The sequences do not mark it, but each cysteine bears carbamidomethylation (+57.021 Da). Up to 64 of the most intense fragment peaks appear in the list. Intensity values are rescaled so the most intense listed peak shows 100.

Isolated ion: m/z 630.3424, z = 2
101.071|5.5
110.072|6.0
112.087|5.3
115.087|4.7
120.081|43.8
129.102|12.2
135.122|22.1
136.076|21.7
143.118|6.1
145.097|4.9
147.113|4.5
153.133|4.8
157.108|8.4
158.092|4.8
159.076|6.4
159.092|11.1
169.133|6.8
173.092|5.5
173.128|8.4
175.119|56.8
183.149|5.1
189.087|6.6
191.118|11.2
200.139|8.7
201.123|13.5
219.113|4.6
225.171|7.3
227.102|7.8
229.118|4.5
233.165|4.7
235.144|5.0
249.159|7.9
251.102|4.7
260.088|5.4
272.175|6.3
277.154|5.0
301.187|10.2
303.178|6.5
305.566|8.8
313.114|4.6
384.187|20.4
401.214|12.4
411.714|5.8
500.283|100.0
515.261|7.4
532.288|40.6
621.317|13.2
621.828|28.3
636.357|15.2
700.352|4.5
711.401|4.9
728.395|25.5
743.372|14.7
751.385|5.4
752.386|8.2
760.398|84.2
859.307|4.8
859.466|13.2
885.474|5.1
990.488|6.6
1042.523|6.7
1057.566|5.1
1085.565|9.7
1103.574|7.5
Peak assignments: 500.283 y4, 760.398 b6, 175.119 y1, 120.081 imm. F, 532.288 b4, 621.828 precursor-NH3++, 728.395 y6, 384.187 y3-NH3, 743.372 b6-NH3, 201.123 int. N(deam)L-CO, 859.466 b7, 401.214 y3, 1085.565 b9, 157.108 y1-H2O, 227.102 int. PE, 1103.574 y9, 515.261 b4-NH3, 990.488 y8, 112.087 imm. R-NH3, 1057.566 a9, 158.092 y1-NH3, 229.118 int. N(deam)L
Sequences that fit:
1. RLFN(deam)LDVPER, 99%
Modifications: deamidation on N4
Calculated mass: 1258.6670 Da
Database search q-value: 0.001
Protein: Cartilage intermediate layer protein 2 (Cilp2, D3Z7H8)
Organism: Mus musculus
Neutral mass: 1258.670 Da
Residues the ladder does not order: F3-N4, L5-D6, P8-E9

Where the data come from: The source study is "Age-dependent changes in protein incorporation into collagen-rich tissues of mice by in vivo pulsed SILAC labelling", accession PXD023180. Species of origin: Mus musculus. Experimental condition: treatment: pulsed SILAC heavy lysine diet. Peptides were generated by digestion with trypsin. Tandem mass spectra were obtained by HCD.